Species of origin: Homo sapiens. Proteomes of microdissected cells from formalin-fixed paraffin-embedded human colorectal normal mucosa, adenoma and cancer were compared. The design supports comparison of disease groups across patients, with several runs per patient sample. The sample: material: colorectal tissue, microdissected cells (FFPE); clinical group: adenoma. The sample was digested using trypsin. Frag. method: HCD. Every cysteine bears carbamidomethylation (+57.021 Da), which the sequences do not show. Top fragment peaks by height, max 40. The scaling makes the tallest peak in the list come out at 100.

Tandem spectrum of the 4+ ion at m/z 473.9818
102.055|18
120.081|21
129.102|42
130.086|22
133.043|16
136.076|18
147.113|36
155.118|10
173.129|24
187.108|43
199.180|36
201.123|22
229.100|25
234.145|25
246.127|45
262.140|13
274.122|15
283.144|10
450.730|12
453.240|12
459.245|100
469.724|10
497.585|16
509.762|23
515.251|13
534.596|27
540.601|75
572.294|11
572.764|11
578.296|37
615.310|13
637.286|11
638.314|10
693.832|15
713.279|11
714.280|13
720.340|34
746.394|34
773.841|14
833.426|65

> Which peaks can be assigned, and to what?
ion	m/z
y1 +K	147.113
y2 +S	234.145
y6	720.340
y11 3+	459.245
y12 3+ +D	497.585
y13 3+ +E	540.601
y14 3+ +L	578.296
b2 +CL	274.122
b12 2+	773.841
y1-H2O	129.102
y1-NH3	130.086
a1	133.043
a2	246.127
parent-NH3 4+	469.724
int. LS-CO	173.129
int. LS	201.123
imm. E	102.055

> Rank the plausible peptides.
CLEDERLRTEDELSK
Match probability: 99%

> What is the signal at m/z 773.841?
m/z 773.841 corresponds to b12 2+, i.e. the first 12 residues (CLEDERLRTEDE), charge 2+.